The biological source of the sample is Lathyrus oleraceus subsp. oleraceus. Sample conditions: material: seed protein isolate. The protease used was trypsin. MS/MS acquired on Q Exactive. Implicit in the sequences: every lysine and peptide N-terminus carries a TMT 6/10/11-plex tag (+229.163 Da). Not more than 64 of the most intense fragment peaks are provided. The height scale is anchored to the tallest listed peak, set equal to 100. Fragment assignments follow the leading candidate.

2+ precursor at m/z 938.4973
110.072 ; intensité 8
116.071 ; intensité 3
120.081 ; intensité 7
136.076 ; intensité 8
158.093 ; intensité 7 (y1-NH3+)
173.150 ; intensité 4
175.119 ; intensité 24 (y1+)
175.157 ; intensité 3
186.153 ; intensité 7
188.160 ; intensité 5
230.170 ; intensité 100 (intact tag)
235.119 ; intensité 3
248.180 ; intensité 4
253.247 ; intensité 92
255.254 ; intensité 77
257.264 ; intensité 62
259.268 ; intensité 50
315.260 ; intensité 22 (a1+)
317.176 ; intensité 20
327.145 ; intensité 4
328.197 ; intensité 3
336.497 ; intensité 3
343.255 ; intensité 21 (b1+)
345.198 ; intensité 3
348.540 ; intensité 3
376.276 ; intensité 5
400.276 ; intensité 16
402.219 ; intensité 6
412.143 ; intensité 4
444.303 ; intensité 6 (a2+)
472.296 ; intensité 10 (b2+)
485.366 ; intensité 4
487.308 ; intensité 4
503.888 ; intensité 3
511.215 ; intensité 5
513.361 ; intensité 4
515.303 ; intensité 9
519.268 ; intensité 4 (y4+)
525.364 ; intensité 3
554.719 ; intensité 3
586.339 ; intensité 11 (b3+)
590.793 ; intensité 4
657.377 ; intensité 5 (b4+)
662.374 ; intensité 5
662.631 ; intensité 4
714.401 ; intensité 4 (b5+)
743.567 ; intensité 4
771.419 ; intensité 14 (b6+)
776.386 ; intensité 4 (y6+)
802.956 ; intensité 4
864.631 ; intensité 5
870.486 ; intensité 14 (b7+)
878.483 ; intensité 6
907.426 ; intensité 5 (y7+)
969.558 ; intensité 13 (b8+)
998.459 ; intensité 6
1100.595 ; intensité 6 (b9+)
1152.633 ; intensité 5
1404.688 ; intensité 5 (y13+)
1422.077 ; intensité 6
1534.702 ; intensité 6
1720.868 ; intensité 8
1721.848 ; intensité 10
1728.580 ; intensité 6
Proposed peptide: IENAGGVVMWAGTWR (probable)
PTMs: only the fixed ones
Theoretical neutral mass: 1874.9664 Da
Precursor error: +7.3 ppm
Share of listed intensity explained: 35%
Protein match: protein-serine/threonine phosphatase (KIW84_052420, A0A9D4WQ20)
Position in protein: 237-251
Taxon: Pisum sativum
Order not fixed by the main ion series: W10-A11, G12-W14